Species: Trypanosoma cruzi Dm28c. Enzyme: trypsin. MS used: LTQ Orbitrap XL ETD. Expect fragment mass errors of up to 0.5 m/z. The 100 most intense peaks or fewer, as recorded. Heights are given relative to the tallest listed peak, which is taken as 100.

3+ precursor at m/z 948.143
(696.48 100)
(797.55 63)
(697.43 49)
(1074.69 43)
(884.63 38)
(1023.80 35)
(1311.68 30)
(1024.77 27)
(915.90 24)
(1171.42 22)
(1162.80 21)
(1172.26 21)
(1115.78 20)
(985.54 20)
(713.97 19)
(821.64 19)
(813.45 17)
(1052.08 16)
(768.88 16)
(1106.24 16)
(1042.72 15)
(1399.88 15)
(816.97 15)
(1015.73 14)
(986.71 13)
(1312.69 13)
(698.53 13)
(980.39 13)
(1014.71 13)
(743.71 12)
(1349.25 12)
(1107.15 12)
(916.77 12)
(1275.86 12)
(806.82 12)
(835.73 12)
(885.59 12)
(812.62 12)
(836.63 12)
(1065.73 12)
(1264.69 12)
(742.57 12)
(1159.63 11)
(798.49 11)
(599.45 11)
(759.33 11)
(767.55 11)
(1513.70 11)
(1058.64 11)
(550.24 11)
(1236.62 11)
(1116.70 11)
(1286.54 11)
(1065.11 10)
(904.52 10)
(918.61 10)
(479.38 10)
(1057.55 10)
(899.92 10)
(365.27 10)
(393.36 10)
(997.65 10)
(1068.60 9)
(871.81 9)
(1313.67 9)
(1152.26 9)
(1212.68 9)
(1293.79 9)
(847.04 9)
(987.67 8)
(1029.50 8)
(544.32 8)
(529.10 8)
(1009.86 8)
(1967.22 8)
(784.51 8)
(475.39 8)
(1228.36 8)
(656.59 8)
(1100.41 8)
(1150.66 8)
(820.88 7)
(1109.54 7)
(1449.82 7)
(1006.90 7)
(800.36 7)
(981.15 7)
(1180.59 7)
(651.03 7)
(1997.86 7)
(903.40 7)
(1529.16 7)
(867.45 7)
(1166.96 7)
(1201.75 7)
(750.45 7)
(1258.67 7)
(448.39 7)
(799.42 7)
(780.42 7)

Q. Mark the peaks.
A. y3 (365.27); y5 (599.45); b13++ (656.59); y6 (696.48); y6 isotope (697.43); y14-H2O++ (713.97); b7 (742.57); y7-NH3 (780.42); y7 (797.55); y7 isotope (798.49); b17-H2O++ (812.62); b8 (813.45); b17++ (821.64); b9-NH3 (867.45); b19-H2O++ or b9 (884.63); y19++ (980.39); b10 (985.54); b10 isotope (986.71); b21-H2O++ (1014.71); y20++ (1015.73); b21++ (1023.80); y9 (1057.55); b22-H2O++ (1065.11); y22++ (1115.78); y11 (1201.75); b12 (1212.68); y24++ (1236.62); b13 (1311.68)

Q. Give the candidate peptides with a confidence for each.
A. GAEILEEAATNLVSGGESGIFTPSFFAK
Est. probability: 99%